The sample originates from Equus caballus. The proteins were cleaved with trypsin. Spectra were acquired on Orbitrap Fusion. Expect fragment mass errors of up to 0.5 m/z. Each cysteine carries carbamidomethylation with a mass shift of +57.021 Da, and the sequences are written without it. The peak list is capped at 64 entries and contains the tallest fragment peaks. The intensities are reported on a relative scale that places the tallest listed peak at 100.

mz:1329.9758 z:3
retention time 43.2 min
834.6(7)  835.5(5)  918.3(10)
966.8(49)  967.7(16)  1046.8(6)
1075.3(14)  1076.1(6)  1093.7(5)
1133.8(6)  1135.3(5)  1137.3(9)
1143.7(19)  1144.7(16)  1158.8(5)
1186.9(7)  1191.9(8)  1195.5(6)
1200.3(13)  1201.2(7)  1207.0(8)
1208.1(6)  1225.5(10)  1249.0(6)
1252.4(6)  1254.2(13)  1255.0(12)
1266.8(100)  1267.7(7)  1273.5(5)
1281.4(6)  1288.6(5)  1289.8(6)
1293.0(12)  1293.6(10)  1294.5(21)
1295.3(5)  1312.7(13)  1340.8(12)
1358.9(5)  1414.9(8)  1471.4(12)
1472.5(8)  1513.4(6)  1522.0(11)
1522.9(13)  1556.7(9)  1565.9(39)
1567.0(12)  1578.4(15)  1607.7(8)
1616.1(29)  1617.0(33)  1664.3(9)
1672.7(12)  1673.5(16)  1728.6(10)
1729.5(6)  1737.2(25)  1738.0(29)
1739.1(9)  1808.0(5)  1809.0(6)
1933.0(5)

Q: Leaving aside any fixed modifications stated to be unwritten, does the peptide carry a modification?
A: No, none.

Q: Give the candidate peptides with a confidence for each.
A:
  EVSTVELTSTNLEWLHGCPPPYHTFEEPTYVNLK | 0.99

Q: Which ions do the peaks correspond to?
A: 966.8 y16^2+; 1616.1 y27^2+; 1737.2 y29^2+; 1143.7 y19^2+; 1075.3 y18^2+; 1254.2 y32^3+; 1200.3 y20^2+; 1293.0 y21^2+; 1340.8 y11; 1672.7 y28^2+; 1471.4 y24^2+; 1522.0 y25^2+; 918.3 y15^2+ or a9; 834.6 y7; 1808.0 b31^2+

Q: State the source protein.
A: Cytochrome c oxidase subunit 1 (MT-CO1, P48659), residues 481 to 514; number of other genes with the same peptide: 2.